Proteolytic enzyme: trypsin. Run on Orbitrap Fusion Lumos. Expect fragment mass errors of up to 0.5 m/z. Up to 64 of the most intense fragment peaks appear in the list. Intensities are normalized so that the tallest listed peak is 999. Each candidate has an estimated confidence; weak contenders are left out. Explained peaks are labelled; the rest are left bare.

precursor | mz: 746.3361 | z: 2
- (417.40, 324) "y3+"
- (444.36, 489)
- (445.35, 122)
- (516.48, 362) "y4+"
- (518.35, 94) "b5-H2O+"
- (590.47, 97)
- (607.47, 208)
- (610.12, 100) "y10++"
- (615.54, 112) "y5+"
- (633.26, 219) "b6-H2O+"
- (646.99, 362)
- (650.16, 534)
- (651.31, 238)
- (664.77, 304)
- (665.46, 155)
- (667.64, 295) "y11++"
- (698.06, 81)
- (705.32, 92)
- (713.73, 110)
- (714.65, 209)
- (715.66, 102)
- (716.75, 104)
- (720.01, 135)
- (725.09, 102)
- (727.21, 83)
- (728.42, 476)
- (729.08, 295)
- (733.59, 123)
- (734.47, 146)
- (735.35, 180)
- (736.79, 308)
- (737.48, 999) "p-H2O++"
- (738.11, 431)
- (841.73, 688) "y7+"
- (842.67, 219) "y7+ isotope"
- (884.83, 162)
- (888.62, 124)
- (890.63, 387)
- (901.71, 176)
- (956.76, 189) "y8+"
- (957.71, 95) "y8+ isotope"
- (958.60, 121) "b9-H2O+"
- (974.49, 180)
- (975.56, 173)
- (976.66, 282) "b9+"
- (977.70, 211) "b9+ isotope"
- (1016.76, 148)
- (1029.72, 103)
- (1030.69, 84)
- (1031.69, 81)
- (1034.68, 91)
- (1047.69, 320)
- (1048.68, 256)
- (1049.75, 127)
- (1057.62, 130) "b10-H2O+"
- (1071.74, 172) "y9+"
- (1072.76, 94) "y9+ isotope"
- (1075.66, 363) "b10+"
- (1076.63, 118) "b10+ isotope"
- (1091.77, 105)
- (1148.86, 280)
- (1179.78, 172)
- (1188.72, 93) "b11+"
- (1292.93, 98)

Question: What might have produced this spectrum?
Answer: GTDM[+15.9949]DDPEVVLER (confidence 99%)

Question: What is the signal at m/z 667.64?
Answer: m/z 667.64: y11++, the last 11 residues (DMDDPEVVLER), charge 2+.